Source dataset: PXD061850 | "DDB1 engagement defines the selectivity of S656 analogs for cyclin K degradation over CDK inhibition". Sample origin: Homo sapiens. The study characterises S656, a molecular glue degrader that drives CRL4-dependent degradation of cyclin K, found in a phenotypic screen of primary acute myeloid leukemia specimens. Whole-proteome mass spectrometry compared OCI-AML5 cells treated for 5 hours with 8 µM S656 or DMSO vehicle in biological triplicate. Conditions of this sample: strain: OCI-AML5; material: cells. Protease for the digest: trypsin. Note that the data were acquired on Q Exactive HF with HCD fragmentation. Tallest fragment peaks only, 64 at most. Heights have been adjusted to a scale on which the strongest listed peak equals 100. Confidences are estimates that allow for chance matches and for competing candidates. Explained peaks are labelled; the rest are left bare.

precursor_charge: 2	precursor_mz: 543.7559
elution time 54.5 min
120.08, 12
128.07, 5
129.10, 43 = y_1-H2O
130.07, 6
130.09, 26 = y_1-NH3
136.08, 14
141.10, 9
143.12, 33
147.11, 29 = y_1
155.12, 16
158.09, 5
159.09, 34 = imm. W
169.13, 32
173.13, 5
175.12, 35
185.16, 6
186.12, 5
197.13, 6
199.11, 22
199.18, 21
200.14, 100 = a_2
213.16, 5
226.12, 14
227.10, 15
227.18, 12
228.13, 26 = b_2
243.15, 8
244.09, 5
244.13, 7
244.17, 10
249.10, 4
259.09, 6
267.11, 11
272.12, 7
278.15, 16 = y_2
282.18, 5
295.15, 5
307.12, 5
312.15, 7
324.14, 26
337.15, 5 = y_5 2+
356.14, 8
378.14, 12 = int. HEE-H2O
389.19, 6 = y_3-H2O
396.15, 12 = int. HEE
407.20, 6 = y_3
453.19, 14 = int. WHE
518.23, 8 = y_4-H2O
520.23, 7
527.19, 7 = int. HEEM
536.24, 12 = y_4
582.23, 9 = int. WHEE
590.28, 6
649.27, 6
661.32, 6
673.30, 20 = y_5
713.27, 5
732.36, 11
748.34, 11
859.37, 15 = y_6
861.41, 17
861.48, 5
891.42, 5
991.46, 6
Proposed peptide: [Carbamidomethyl]-GLWHEEMK [likely]
Neutral mass: 1085.497 Da